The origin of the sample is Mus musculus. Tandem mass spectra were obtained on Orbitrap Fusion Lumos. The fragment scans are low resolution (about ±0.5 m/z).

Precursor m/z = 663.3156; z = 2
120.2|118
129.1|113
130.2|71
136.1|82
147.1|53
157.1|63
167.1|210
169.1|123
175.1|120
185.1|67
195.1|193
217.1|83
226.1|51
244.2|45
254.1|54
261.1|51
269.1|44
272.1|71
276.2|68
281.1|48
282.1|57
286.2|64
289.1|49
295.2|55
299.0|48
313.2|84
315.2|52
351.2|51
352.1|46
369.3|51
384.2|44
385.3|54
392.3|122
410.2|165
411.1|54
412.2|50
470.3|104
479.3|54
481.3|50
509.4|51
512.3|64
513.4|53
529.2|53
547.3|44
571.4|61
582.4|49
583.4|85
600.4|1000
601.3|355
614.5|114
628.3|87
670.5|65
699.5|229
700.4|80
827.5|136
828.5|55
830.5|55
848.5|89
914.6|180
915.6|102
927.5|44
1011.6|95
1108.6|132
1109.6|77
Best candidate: FS[Phospho]PSQVPVQTR
P(correct): 0.99
Could also be: none
Modified residues: phosphorylation on S2
Molecular formula: C55H89N16O20P
Calculated monoisotopic mass: 1324.6177 Da
Intensity explained: 49%
Precursor neutral mass: 1324.617 Da
Peak annotations:
y1: 175.1
y2: 276.2
y5: 600.4
y6: 699.5
y7: 827.5
y8: 914.6
y9: 1011.6
b2: 315.2
y1-H2O: 157.1
y5-H2O: 582.4
y5-NH3: 583.4
b2-H3PO4: 217.1
b4-H2O: 481.3
b5-H3PO4: 529.2
b6-H3PO4: 628.3
a3: 384.2
prec-H3PO4++: 614.5
y5 M+1: 601.3
y6 M+1: 700.4
y7 M+1: 828.5
y8 M+1: 915.6